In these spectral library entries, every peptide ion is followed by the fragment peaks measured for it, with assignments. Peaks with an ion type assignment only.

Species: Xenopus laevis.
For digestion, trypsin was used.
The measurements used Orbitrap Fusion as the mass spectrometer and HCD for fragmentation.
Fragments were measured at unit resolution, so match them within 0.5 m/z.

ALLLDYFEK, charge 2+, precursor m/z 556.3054
129.05	199 y_1-H2O
136.07	191 imm Y
147.04	186 y_1
157.03	999 a_2
185.04	685 b_2
258.03	173 y_2-H2O
276.09	143 y_2
298.06	138 b_3
351.20	84 y_5++
423.02	228 y_3
586.10	338 y_4
587.27	124 y_4 isotope
701.20	520 y_5
814.27	665 y_6
815.26	411 y_6 isotope
927.34	679 y_7
How sure: near certain

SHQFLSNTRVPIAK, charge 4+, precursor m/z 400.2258
120.18	229 imm F
129.10	727 y_1-H2O
147.07	532 y_1
218.09	360 y_2
225.08	980 b_2
251.08	558 b_4++
335.05	161 b_3-H2O
353.07	999 b_3
354.08	164 b_3 isotope
493.37	370 y_9++
500.10	556 b_4
536.17	134 b_9++
How sure: near certain